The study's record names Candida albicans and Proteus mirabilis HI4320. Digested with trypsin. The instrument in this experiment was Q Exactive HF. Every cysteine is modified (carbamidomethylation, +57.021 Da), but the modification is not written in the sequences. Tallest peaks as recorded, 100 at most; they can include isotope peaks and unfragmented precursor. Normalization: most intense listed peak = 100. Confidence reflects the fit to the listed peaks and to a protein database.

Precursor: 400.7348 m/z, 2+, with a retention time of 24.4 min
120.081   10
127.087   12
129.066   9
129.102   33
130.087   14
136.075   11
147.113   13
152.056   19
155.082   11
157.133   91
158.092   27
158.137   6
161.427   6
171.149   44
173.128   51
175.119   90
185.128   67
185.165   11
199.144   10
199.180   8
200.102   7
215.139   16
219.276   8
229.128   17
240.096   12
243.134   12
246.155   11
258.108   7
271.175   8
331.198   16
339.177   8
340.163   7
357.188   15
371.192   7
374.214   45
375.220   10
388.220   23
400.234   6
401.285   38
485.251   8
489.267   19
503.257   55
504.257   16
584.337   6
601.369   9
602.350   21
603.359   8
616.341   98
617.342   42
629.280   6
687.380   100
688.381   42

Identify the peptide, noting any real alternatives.
IALEQAR
Confidence in the match: 0.99

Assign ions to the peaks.
mz,ion
157.133,a2
158.092,y1-NH3
158.137,a2 M+1
175.119,y1
185.128,b2
200.102,int(QA)
215.139,int(LE-CO)
229.128,y2-NH3
240.096,int(EQ-H2O)
243.134,int(LE)
246.155,y2
258.108,int(EQ)
357.188,y3-NH3
371.192,int(LEQ)
374.214,y3
375.220,y3 M+1
485.251,y4-H2O
503.257,y4
504.257,y4 M+1
616.341,y5
617.342,y5 M+1
687.380,y6
688.381,y6 M+1
Likely co-fragmented peptide: VVLTGPSK, charge 2, m/z 400.75; its peaks: y1 147.113, b2 199.144, y3 331.198, y4 388.220, y5 489.267, y6 602.350